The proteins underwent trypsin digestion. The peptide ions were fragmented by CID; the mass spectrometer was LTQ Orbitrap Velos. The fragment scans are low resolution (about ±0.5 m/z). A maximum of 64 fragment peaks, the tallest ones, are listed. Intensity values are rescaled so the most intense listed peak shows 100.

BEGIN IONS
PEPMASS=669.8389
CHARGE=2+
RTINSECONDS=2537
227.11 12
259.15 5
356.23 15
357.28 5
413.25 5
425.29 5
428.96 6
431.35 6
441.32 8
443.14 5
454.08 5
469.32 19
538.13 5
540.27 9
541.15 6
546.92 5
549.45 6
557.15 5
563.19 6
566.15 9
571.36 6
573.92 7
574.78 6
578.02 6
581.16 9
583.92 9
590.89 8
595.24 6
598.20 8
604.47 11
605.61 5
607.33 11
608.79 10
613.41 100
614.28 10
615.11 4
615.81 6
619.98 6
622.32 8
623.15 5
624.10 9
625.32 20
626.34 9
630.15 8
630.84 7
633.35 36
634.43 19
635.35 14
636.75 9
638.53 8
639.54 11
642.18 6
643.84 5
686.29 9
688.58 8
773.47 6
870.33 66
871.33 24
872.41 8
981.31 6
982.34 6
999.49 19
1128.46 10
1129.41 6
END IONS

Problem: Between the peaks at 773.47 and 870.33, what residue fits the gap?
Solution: The difference is 96.86, which corresponds to proline (P), residue mass 97.05.

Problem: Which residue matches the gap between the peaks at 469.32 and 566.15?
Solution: Taking the difference yields 96.83, in agreement with proline (P), residue mass 97.05.

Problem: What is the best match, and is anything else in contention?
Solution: IPEEPSPEELAK (almost certain)

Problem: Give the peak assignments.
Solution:
686.29 → y6
773.47 → y7
870.33 → y8
999.49 → y9
1128.46 → y10
613.41 → y11++
469.32 → b4
566.15 → b5
443.14 → y4-NH3
571.36 → y5-H2O
981.31 → y9-H2O
982.34 → y9-NH3
604.47 → y11-H2O++
538.13 → a5
625.32 → a6
871.33 → y8 13C
1129.41 → y10 13C

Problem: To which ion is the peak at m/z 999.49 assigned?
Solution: Peak at m/z 999.49, assigned y9: the last 9 residues (EPSPEELAK), charge 1+.

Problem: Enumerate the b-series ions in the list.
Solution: b4 and b5.

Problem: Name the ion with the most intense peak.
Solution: The peak at m/z 613.41 is assigned to y11++, which represents the last 11 residues (PEEPSPEELAK), charge 2+.

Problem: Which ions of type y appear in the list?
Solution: y6, y7, y8, y9, y10 and y11.